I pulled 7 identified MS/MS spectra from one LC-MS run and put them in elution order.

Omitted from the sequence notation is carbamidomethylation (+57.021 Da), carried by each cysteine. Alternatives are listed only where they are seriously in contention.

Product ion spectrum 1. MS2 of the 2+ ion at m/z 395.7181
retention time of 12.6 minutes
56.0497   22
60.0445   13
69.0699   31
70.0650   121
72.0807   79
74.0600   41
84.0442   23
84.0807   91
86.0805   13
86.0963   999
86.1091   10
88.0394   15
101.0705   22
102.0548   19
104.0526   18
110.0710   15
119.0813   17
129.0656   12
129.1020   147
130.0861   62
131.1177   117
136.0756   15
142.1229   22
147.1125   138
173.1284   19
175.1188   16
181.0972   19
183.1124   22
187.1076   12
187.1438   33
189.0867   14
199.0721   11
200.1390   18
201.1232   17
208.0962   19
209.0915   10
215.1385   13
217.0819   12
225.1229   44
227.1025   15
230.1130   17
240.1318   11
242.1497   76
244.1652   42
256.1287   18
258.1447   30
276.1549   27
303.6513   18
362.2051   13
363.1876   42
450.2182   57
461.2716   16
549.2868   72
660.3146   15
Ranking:
* IQVSSEK, very strong
Mods: none | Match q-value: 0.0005 | Species: Homo sapiens
Annotation:
60.04 → S immonium
72.08 → V immonium
84.04 → E-18 immonium
84.08 → K-17 immonium
86.10 → L/I immonium
101.07 → Q immonium
102.05 → E immonium
129.10 → y1-18
130.09 → y1-17
147.11 → y1
187.11 → VS internal
189.09 → SE-28 internal
199.07 → SE-18 internal
217.08 → SE internal
225.12 → b2-17
242.15 → b2
258.14 → y2-18
276.15 → y2
363.19 → y3
450.22 → y4
549.29 → y5
660.31 → y6-17

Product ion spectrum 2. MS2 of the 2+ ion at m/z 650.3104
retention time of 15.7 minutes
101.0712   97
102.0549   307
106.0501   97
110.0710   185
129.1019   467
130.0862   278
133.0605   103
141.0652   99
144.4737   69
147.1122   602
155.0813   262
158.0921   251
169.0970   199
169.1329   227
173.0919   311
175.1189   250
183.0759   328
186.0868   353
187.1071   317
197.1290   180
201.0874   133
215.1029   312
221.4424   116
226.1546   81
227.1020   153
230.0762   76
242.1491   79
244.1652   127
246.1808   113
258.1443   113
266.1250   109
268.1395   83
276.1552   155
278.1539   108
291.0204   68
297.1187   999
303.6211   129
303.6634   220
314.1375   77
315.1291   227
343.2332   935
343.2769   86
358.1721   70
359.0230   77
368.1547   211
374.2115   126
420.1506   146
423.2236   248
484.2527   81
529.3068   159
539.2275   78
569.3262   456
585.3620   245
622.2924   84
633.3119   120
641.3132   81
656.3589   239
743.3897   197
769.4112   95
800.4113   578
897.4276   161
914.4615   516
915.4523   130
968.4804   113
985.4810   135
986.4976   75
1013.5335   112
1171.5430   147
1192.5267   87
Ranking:
* EANANGSSPEPVK, very strong
Mods: none | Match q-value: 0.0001 | Species: Homo sapiens
Annotation:
102.05 → a1
129.10 → y1-18
130.09 → y1-17
147.11 → y1
158.09 → AN-28 internal
169.13 → PV-28 internal
173.09 → a2
183.08 → b2-18
186.09 → AN internal
197.13 → PV internal
201.09 → b2
227.10 → PE internal
246.18 → y2
297.12 → b3-18
315.13 → b3
343.23 → y3
368.15 → b4-18
423.22 → PEPV internal
569.33 → y5
656.36 → y6
743.39 → y7
800.41 → y8
897.43 → y9-17
914.46 → y9

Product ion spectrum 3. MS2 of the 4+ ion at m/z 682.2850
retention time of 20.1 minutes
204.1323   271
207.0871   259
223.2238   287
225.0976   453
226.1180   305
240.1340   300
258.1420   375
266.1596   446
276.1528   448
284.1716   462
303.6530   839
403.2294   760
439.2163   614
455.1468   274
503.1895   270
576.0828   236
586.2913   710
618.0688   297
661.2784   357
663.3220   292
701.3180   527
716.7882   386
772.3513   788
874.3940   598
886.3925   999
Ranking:
* HSDDNGQNHLEGQM(ox)NFNADSSQHK, strong
Mods: oxidation on M14 | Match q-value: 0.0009 | Species: Homo sapiens
Annotation:
207.09 → b2-18
225.10 → b2
266.16 → y2-18
284.17 → y2
455.15 → b4
503.19 → b9^2
586.29 → y5
701.32 → y6
716.79 → b13^2
772.35 → y7
886.39 → y8

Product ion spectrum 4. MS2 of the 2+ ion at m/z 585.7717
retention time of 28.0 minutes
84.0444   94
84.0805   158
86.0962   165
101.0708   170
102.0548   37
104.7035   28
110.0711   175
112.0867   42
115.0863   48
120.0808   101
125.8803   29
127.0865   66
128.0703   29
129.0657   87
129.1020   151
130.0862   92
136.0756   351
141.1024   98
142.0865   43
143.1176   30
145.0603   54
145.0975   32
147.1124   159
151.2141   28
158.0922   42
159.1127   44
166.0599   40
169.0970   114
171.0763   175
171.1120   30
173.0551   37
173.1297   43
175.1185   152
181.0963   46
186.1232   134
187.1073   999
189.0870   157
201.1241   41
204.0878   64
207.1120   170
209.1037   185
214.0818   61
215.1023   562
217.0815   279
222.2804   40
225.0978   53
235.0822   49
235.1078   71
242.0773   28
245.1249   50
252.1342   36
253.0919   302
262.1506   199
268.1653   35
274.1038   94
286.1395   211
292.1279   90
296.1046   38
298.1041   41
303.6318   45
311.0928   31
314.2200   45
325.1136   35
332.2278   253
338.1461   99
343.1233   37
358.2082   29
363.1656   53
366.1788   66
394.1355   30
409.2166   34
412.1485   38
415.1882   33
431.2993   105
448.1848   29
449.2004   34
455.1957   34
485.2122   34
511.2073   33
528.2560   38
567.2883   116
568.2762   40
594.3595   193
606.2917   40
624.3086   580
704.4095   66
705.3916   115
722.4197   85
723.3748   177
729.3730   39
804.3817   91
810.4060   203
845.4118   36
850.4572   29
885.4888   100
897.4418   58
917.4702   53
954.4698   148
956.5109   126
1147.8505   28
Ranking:
* TDGSSVGGTFSR, very strong
Mods: none | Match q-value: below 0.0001 | Species: Homo sapiens
Annotation:
112.09 → R-17 immonium
120.08 → F immonium
158.09 → y1-17
175.12 → y1
189.09 → a2
217.08 → b2
245.12 → y2-17
262.15 → y2
274.10 → b3
343.12 → b4-18
363.17 → GGTF internal
409.22 → y3
567.29 → y5
606.29 → y6-18
624.31 → y6
723.37 → y7
810.41 → y8
897.44 → y9
954.47 → y10

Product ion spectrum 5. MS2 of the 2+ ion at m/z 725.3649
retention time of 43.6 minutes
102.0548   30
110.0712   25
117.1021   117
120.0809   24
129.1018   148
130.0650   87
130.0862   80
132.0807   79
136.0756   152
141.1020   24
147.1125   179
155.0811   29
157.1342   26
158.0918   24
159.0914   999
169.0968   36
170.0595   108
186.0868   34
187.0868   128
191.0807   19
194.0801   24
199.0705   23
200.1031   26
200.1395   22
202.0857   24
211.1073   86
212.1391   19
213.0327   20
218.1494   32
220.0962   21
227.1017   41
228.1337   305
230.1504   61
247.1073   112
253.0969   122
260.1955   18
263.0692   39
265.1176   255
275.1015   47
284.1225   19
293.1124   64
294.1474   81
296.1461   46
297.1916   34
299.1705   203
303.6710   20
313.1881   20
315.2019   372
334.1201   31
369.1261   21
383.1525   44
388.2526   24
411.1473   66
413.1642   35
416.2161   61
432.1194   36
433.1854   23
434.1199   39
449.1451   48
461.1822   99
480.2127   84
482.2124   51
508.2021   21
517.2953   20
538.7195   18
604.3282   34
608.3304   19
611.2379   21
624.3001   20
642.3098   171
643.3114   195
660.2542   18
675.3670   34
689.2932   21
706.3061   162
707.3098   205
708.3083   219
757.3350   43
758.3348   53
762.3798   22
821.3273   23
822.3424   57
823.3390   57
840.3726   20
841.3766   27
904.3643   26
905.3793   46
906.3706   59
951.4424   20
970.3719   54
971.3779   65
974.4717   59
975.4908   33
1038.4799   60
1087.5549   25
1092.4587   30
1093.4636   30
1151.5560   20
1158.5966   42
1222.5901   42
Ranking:
* VQALSEM(ox)ASEQLK, very strong
Mods: oxidation on M7 | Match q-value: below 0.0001 | Species: Homo sapiens
Annotation:
102.05 → E immonium
129.10 → y1-18
130.09 → y1-17
147.11 → y1
200.14 → a2
211.11 → b2-17
228.13 → b2
260.20 → y2
299.17 → b3
388.25 → y3
517.30 → y4
604.33 → y5
675.37 → y6
758.33 → b7-17
951.44 → y8
974.47 → y9-64
1038.48 → y9
1087.55 → y10-64
1151.56 → y10
1158.60 → y11-64
1222.59 → y11

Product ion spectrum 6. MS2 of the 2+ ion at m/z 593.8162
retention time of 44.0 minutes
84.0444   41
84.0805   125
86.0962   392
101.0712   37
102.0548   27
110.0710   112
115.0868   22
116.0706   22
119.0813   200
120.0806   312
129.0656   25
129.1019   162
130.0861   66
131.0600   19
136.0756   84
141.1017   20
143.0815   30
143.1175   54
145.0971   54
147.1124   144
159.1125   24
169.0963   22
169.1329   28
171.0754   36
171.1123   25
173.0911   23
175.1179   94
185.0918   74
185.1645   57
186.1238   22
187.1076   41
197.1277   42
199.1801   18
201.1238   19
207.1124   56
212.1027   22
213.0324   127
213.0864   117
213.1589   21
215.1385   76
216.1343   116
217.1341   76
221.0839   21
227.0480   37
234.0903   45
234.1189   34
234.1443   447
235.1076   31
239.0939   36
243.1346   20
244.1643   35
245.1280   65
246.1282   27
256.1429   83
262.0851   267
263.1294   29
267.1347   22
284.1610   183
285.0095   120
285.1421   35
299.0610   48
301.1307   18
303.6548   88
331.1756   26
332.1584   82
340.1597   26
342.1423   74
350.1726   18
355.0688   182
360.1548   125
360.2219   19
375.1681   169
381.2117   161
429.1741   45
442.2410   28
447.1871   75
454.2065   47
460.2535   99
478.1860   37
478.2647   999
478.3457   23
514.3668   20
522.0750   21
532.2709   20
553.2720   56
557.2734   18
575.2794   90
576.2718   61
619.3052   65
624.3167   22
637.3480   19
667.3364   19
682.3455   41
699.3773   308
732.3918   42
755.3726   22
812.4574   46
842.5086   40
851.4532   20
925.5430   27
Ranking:
* TCLIPNQNVK, very strong
Mods: only the fixed ones | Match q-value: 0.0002 | Species: Homo sapiens
Annotation:
84.04 → Q-17 immonium
84.08 → K-17 immonium
86.10 → L/I immonium
101.07 → Q immonium
129.10 → y1-18
130.09 → y1-17
147.11 → y1
234.09 → a2
262.09 → b2
360.22 → y3
375.17 → b3
682.35 → y6-17
699.38 → y6
812.46 → y7
925.54 → y8

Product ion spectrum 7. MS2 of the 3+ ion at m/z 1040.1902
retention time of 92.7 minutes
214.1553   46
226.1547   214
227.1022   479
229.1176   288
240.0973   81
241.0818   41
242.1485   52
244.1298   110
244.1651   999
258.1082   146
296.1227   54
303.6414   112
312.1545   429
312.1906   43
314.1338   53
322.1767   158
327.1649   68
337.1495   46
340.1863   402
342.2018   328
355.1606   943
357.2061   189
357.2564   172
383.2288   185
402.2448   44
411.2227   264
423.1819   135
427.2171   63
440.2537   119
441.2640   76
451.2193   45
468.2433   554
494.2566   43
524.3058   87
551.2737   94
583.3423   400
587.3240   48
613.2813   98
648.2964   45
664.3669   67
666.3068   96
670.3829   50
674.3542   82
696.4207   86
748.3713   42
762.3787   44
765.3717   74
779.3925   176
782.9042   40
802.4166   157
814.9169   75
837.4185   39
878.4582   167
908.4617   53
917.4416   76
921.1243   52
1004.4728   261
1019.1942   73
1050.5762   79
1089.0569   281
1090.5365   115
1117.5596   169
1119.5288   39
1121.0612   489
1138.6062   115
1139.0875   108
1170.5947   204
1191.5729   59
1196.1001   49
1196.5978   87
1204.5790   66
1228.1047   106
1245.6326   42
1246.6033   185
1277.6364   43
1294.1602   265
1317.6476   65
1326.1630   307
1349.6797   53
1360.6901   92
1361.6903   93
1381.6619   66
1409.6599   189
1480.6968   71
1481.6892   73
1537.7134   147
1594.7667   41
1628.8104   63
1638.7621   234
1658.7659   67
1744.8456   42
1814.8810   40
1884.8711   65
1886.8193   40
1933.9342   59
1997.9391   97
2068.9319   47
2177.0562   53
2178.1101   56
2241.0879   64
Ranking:
* LPEQPVDVPSEIADSSM(ox)TRPQELPELPK, very strong
Mods: oxidation on M17 | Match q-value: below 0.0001 | Species: Homo sapiens
Annotation:
226.15 → y2-18
244.17 → y2
296.12 → PSE-18 internal
312.15 → PVD internal
312.19 → a3
314.13 → PSE internal
322.18 → b3-18
337.15 → PEQ-18 internal
340.19 → b3
355.16 → PEQ internal
411.22 → PVDV internal
427.22 → PSEI internal
451.22 → b4-17
468.24 → b4
583.34 → y5
613.28 → PSEIAD internal
664.37 → b6
666.31 → PEQPVD internal
696.42 → y6
779.39 → b7
814.92 → y14^2
878.46 → b8
1050.58 → y9
1089.06 → y20-64^2
1121.06 → y20^2
1170.59 → y21^2
1191.57 → b11
1196.10 → y22-64^2
1196.60 → y22-64^2 13C
1228.10 → y22^2
1245.63 → y23-64^2
1277.64 → y23^2
1294.16 → y24-64^2
1317.65 → y24-17^2
1326.16 → y24^2
1381.66 → b25^2
1628.81 → y14
1814.88 → y16
2241.09 → y20
Probable second peptide in the scan: DLLVTGAYEISDQSGGAGGLR, charge 2, m/z 1040.01; its peaks: b2 229.12, b3 342.20, y4 402.24, y7 587.32, y8 674.35, y9 802.42, y10 917.44, y11 1004.47, y12 1117.56, y13 1246.60, y14 1409.66, y15 1480.70, y16 1537.71, y17 1638.76

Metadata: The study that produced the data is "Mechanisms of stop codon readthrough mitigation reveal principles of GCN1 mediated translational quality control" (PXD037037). The study's record names Caenorhabditis elegans and Homo sapiens. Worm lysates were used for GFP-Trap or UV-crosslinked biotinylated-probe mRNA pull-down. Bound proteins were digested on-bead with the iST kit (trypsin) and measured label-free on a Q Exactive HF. The peptides result from digestion with trypsin. These are HCD spectra acquired on Q Exactive HF.